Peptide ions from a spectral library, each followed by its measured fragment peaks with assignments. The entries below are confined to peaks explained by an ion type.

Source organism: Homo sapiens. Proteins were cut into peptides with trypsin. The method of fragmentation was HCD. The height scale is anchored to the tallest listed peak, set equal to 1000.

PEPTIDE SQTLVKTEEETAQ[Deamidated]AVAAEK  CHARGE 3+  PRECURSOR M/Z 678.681
(129.102, 92) [y1-H2O]
(147.114, 30) [y1]
(199.072, 40) [b2-NH3]
(215.139, 43) [internal TL]
(216.098, 463) [b2]
(276.156, 30) [y2]
(299.135, 44) [b3-H2O]
(317.146, 140) [b3]
(347.193, 47) [y3]
(412.220, 49) [b4-H2O]
(418.229, 140) [y4]
(445.236, 128) [y9 2+]
(517.300, 177) [y5]
(529.301, 90) [b5]
(573.286, 47) [b10 2+]
(588.338, 285) [y6]
(614.809, 122) [b11-H2O 2+]
(615.311, 124) [b11-H2O 2+ 13C]
(623.813, 53) [b11 2+]
(650.325, 30) [b12-H2O 2+]
(672.679, 396) [precursor-H2O 3+]
(717.379, 439) [y7]
(723.858, 54) [b13 2+]
(753.370, 38) [y14 2+]
(788.417, 323) [y8]
(802.905, 260) [y15 2+]
(859.444, 247) [y16 2+]
(889.464, 192) [y9]
(900.970, 119) [y17-H2O 2+]
(909.972, 1000) [y17 2+]
(1018.507, 30) [y10]
Chance of being right: 0.99